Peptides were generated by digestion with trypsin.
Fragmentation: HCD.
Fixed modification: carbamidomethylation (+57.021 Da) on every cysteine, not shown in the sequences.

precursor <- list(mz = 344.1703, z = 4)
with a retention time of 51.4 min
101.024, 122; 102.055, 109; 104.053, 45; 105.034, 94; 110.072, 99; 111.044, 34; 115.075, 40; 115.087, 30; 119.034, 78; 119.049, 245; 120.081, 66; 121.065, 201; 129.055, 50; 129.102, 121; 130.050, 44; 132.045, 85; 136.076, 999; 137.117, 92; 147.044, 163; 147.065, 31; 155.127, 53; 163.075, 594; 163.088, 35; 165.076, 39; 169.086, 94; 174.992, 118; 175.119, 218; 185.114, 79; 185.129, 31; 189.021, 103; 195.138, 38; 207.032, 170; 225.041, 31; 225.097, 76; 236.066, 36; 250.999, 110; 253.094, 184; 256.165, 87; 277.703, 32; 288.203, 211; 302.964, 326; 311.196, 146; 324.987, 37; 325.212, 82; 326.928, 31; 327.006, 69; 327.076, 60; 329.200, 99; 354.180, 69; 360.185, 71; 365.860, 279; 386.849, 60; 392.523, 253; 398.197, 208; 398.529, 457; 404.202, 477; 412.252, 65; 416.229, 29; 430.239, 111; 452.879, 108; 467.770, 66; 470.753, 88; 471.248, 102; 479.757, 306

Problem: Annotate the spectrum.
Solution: 102.055 is imm E, 110.072 is imm H, 136.076 is imm Y, 175.119 is y1, 288.203 is y2, 365.860 is y8^3, 404.202 is y9^3, 470.753 is y7-H2O^2, 471.248 is y7-NH3^2, 479.757 is y7^2

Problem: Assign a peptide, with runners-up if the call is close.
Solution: YDHQREQELR (0.95)

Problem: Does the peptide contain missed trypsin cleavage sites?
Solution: 1: after R5.

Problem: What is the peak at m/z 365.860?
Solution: It is y8^3 at m/z 365.860: the last 8 residues (HQREQELR), charge 3+.